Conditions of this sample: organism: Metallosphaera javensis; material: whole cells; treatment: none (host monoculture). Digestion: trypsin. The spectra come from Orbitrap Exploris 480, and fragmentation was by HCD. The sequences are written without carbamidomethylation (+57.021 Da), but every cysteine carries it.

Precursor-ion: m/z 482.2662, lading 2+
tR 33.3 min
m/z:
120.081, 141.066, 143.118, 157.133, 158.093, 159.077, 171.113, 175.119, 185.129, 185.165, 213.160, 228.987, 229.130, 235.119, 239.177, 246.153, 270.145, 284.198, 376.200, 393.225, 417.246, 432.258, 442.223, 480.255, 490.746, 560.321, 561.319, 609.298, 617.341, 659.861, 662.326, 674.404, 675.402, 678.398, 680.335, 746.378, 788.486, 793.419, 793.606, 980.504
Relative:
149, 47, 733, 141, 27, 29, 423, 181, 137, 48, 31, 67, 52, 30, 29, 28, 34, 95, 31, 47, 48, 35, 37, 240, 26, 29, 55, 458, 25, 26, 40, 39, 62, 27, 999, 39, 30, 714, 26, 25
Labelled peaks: [(175.12, "y1"), (246.15, "y2"), (393.23, "y3"), (480.26, "y4"), (609.30, "y5"), (680.34, "y6"), (793.42, "y7"), (171.11, "b2"), (284.20, "b3"), (158.09, "y1-NH3"), (229.13, "y2-NH3"), (376.20, "y3-NH3"), (662.33, "y6-H2O"), (143.12, "a2"), (157.13, "int. IA-CO"), (185.13, "int. IA"), (185.17, "int. VI-CO"), (213.16, "int. VI"), (120.08, "F immonium")]
Top hit: AVIAESFAR
Probability: 0.99
Runners-up: none close
Modifications: none; Elemental formula: C43H70N12O13; Calculated monoisotopic mass: 962.5185 Da; Bonds covered: 7 of 8; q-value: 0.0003; Measured neutral mass: 962.518 Da; Residues whose order the peaks leave open: A1-V2